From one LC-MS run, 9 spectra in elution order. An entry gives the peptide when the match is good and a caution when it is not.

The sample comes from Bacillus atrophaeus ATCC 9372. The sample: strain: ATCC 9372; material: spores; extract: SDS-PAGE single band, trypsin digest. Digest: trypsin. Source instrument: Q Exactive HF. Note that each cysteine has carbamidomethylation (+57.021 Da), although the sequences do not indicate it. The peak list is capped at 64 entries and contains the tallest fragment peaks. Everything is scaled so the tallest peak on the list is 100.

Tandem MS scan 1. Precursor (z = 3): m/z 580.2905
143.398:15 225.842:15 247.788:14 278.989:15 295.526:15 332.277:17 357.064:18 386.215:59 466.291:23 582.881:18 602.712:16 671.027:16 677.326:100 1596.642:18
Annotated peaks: 386.215 is y3 +PNR | 677.326 is b12^2+
Top hit: YHRRPGSMGPVDPNR
How sure: low, 60%
Observed mass: 1737.850 Da

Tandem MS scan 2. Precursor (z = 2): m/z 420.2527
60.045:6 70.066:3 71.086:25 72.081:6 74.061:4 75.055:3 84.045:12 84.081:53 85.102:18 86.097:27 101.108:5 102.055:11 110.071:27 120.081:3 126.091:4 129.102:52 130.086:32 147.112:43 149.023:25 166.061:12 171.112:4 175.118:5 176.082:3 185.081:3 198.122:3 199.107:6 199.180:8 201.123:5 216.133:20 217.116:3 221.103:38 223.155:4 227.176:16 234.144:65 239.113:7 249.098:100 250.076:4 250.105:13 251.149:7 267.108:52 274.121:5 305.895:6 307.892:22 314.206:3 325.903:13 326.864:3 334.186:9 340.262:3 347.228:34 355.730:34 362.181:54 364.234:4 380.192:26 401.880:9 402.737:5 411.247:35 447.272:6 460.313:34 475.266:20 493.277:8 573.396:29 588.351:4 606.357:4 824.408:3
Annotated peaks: 147.112 is y1 +K | 234.144 is y2 +S | 347.228 is y3 +L | 460.313 is y4 +L | 573.396 is y5 +I | 355.730 is y6^2+ +H | 267.108 is b2 +EH | 380.192 is b3 +I | 493.277 is b4 +L | 606.357 is b5 +L | 129.102 is y1-H2O | 130.086 is y1-NH3 | 216.133 is y2-H2O | 217.116 is y2-NH3 | 249.098 is b2-H2O | 362.181 is b3-H2O | 475.266 is b4-H2O | 588.351 is b5-H2O | 102.055 is a1 | 239.113 is a2 | 411.247 is precursor-H2O^2+ | 199.180 is int IL-CO | 201.123 is int LS | 223.155 is int HI-CO | 227.176 is int IL | 251.149 is int HI | 314.206 is int LLS | 364.234 is int HIL | 60.045 is imm S | 84.045 is imm E-H2O | 84.081 is imm K-NH3 | 86.097 is imm L/I | 101.108 is imm K | 110.071 is imm H
Top hit: EHILLSK
How sure: very high, 99%
Bond coverage: 6 of 6
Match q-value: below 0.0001
Protein match: Elongation factor Tu (tuf, A0ABN3ZL50)
Observed mass: 838.491 Da

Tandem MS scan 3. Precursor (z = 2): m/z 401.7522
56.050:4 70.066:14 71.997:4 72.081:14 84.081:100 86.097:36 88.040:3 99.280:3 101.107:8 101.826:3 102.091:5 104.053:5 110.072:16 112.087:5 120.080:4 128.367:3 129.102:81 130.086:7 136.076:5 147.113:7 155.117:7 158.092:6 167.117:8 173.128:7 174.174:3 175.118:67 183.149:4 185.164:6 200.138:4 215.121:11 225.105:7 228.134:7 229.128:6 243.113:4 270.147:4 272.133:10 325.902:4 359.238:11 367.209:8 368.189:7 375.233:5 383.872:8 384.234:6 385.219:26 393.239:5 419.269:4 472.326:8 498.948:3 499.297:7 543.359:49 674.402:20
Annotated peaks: 175.118 is y1 +R | 359.238 is y3 +LA | 472.326 is y4 +I | 543.359 is y5 +A | 674.402 is y6 +M | 158.092 is y1-NH3 | 229.128 is y2-NH3 | 243.113 is b2-NH3 | 101.107 is a1 | 393.239 is precursor-NH3^2+ | 84.081 is imm K-NH3 | 86.097 is imm L/I | 104.053 is imm M | 112.087 is imm R-NH3
Top hit: KMAILAR
How sure: very high, 99%
Bond coverage: 5 of 6
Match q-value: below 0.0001
Protein match: Homoserine dehydrogenase (BATR1942_13955, A0ABM5M0Z4)
Observed mass: 801.490 Da

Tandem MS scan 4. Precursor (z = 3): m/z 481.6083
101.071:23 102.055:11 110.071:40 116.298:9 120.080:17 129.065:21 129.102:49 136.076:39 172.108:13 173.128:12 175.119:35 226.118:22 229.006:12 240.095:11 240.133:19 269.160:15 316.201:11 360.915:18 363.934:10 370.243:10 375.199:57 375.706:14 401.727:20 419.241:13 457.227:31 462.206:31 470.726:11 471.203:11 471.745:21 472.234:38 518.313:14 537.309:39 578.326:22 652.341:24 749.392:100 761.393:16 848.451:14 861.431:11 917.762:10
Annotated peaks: 175.119 is y1 +R | 537.309 is y4 +AYK | 269.160 is y4^2+ | 652.341 is y5 +D | 749.392 is y6 +P | 375.199 is y6^2+ | 848.451 is y7 +V | 370.243 is b3 +QKL | 240.133 is b2-NH3 | 120.080 is b2-H2O^2+ | 578.326 is b5-NH3 | 101.071 is a1 | 226.118 is int PQ | 136.076 is imm Y
Top hit: QKLPQVPDAYKR
How sure: very high, 99%
Bond coverage: 6 of 11
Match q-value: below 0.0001
Protein match: YfhD (BATR1942_01810, A0ABM5LTZ7)
Observed mass: 1441.803 Da

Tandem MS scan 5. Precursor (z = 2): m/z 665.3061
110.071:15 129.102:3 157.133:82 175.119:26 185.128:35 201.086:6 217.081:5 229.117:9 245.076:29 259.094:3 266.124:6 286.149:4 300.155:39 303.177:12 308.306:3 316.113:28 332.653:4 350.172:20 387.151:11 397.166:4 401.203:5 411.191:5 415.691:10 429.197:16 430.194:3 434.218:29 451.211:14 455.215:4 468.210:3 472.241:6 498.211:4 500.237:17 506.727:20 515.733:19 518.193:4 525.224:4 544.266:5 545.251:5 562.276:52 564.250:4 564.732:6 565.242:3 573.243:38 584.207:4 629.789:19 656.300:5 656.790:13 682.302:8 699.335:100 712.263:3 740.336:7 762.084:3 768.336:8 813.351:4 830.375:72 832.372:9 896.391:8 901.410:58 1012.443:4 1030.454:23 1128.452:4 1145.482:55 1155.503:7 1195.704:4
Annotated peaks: 175.119 is y1 +R | 303.177 is y2 +Q | 434.218 is y3 +M | 562.276 is y4 +Q | 699.335 is y5 +H | 350.172 is y5^2+ | 830.375 is y6 +M | 415.691 is y6^2+ | 901.410 is y7 +A | 451.211 is y7^2+ | 1030.454 is y8 +E | 515.733 is y8^2+ | 1145.482 is y9 +D | 573.243 is y9^2+ | 629.789 is y10^2+ +L | 185.128 is b2 +AL | 300.155 is b3 +D | 429.197 is b4 +E | 500.237 is b5 +A | 768.336 is b7 +MH | 896.391 is b8 +Q | 286.149 is y2-NH3 | 544.266 is y4-H2O | 545.251 is y4-NH3 | 682.302 is y5-NH3 | 813.351 is y6-NH3 | 1012.443 is y8-H2O | 506.727 is y8-H2O^2+ | 1128.452 is y9-NH3 | 564.732 is y9-NH3^2+ | 411.191 is b4-H2O | 157.133 is a2 | 401.203 is a4 | 472.241 is a5 | 740.336 is a7 | 656.300 is precursor-H2O^2+ | 656.790 is precursor-NH3^2+ | 201.086 is int EA | 217.081 is int DE-CO | 229.117 is int LD | 245.076 is int DE | 266.124 is int HQ | 316.113 is int DEA | 397.166 is int MHQ | 525.224 is int HQMQ | 110.071 is imm H
Top hit: ALDEAMHQMQR
How sure: very high, 99%
Bond coverage: 10 of 10
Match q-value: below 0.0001
Protein match: Bifunctional cytochrome P450/NADPH--P450 reductase (BATR1942_01195, A0ABN3Z921)
Observed mass: 1328.598 Da

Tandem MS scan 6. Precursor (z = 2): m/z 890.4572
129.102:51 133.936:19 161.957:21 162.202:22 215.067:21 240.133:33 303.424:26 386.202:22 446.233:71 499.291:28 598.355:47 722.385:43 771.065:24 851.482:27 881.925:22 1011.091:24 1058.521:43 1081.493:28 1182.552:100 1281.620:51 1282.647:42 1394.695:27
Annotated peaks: 446.233 is y4 | 722.385 is y6 +YI | 1081.493 is y9 +CAQ | 1182.552 is y10 +T | 1281.620 is y11 +V | 1394.695 is y12 +L | 386.202 is b3 +KEQ | 499.291 is b4 +L | 598.355 is b5 +V | 1058.521 is b9 | 129.102 is y1-H2O | 240.133 is b2-H2O
Top hit: KEQLVTCAQYINNAK
How sure: high, 90%
Bond coverage: 6 of 14
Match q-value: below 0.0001
Protein match: Pyruvate oxidase (BATR1942_20900, A0ABN3ZHM6)
Observed mass: 1778.900 Da

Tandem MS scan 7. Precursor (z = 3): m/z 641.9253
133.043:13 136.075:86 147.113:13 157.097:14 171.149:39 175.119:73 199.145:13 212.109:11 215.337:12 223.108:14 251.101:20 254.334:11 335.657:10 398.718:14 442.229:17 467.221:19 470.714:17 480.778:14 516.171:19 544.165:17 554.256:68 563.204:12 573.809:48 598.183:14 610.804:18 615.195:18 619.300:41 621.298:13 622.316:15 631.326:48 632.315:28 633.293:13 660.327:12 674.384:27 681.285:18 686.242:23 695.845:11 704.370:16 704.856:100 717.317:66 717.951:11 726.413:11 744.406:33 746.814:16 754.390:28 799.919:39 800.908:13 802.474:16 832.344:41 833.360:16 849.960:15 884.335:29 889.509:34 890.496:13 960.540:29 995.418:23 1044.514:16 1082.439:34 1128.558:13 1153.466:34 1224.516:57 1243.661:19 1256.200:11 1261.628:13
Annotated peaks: 175.119 is y1 +R | 467.221 is y3 +YE | 554.256 is y4 +S | 717.317 is y5 +Y | 832.344 is y6 +D | 995.418 is y7 +Y | 1082.439 is y8 +S | 1153.466 is y9 +A | 1224.516 is y10 +A | 681.285 is y11^2+ +H | 746.814 is y12^2+ +M | 884.335 is y14^2+ +CD | 157.097 is b2 +GV | 563.204 is b5 +CDM | 544.165 is int CDMH | 133.043 is imm C(cam) | 136.075 is imm Y
Top hit: GVCDMHAASYDYSYER
How sure: very high, 99%
Bond coverage: 12 of 15
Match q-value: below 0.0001
Protein match: Amidohydrolase (BATR1942_02665, A0ABN3Z694)
Observed mass: 1922.754 Da

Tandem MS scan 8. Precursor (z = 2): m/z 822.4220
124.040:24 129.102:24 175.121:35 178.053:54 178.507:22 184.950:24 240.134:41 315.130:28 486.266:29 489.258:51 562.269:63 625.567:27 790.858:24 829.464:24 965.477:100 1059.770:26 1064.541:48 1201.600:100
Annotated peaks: 175.121 is y1 +R | 489.258 is y4 +WAG | 965.477 is y8 | 1064.541 is y9 +V | 1201.600 is y10 +H | 315.130 is b3 +GQE | 562.269 is b5-H2O
Top hit: GQEKHVFTIDWAGR
How sure: high, 90%
Bond coverage: 6 of 13
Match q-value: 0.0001
Protein match: Polyribonucleotide nucleotidyltransferase (pnp, A0ABM5LWP3)
Observed mass: 1642.829 Da

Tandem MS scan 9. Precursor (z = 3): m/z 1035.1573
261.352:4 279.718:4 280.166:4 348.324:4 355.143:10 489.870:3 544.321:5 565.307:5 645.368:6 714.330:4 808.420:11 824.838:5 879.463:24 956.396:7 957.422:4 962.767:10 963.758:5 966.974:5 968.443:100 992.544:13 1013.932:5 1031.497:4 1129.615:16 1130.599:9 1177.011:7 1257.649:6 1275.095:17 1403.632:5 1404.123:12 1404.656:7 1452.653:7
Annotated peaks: 544.321 is y4 | 645.368 is y5 +T | 808.420 is y6 +Y | 879.463 is y7 +A | 992.544 is y8 +L | 1129.615 is y9 +H | 565.307 is y9^2+ | 1257.649 is y10 +Q | 966.974 is y16^2+ | 1275.095 is y21^2+ | 1403.632 is y23^2+ +PC | 968.443 is y24^3+ +P | 280.166 is b3-H2O | 355.143 is int PPC | 1404.123 is y23^2+ 13C
Top hit: VTPPCPVYEQCGGCQLQHLAYTQQLR
How sure: high, 90%
Bond coverage: 11 of 25
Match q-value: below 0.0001
Protein match: RNA methyltransferase (BATR1942_01625, A0ABM5LU84)
Observed mass: 3102.450 Da